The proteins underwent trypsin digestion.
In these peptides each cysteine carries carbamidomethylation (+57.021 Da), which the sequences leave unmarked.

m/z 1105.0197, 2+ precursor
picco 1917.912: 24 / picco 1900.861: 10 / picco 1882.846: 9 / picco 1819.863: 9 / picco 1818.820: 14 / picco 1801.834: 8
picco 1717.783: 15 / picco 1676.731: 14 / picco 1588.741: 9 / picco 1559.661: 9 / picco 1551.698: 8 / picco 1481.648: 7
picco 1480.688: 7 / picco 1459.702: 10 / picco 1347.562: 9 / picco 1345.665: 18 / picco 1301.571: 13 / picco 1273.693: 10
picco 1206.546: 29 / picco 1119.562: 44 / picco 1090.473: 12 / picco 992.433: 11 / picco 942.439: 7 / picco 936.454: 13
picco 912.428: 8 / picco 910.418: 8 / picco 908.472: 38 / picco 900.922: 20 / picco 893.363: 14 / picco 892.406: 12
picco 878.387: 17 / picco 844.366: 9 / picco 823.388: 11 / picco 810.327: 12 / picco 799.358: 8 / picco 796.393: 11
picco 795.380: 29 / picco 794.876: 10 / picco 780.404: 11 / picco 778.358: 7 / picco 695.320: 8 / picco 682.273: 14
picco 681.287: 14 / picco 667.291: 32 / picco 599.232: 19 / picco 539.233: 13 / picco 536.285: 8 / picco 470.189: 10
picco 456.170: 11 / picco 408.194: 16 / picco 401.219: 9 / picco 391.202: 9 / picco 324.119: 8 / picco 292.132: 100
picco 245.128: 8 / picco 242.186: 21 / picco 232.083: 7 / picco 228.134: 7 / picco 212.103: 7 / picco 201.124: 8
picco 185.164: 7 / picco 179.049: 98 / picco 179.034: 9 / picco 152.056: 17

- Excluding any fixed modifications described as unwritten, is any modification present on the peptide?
  The answer is no.

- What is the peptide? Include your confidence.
  IKPFYMQPNPENEETVLC (prob. 0.99)

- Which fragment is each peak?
  m/z 179.049: y_1
m/z 201.124: internal-TV
m/z 212.103: internal-PN
m/z 242.186: b_2
m/z 245.128: internal-PF
m/z 292.132: y_2
m/z 391.202: y_3
m/z 408.194: internal-PFY
m/z 470.189: internal-PENE
m/z 536.285: internal-KPFY
m/z 539.233: internal-PFYM
m/z 599.232: internal-PENEE
m/z 667.291: internal-PFYMQ
m/z 681.287: internal-PNPENE
m/z 780.404: b_6
m/z 794.876: b_13²⁺
m/z 900.922: b_15-H2O²⁺
m/z 908.472: b_7
m/z 1090.473: y_9
m/z 1119.562: b_9
m/z 1301.571: y_11
m/z 1345.665: b_11
m/z 1459.702: b_12
m/z 1588.741: b_13
m/z 1717.783: b_14
m/z 1801.834: b_15-NH3
m/z 1818.820: b_15
m/z 1900.861: b_16-NH3
m/z 1917.912: b_16

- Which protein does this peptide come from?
  Asparagine--tRNA ligase (asnS, P67571), residues 325 to 342.

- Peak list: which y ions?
  y1, y2, y3, y9 and y11.